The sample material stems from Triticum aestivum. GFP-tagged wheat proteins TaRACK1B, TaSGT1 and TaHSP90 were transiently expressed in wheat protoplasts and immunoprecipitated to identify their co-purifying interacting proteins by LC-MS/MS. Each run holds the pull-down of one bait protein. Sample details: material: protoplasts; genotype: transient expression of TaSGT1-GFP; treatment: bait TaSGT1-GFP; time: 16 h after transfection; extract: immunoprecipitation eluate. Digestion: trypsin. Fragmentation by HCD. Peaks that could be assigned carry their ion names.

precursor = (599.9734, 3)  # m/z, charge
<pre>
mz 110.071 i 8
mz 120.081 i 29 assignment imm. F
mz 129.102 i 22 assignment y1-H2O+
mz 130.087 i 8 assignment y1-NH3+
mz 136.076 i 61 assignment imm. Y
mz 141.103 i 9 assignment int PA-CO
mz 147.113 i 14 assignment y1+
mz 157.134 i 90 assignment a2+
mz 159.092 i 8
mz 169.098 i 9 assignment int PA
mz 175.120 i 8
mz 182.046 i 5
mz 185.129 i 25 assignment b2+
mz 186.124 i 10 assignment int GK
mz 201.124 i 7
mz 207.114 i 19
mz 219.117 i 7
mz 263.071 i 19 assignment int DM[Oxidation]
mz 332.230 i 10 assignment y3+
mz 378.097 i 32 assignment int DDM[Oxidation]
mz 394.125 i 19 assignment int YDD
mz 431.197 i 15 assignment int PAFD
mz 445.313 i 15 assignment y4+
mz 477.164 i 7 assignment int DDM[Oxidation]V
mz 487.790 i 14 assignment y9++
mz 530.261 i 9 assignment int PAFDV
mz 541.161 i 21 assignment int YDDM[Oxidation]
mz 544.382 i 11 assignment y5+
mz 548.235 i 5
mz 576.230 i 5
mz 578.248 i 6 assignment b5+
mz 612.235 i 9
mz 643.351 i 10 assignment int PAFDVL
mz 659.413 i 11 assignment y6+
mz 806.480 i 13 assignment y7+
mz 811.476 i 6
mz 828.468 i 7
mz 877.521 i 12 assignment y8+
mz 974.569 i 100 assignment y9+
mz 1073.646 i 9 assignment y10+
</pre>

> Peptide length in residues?
A total of 16 residues.

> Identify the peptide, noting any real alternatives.
ALYDDM[Oxidation]VPAFDVLGKK
Match probability: 99%
Not ruled out: -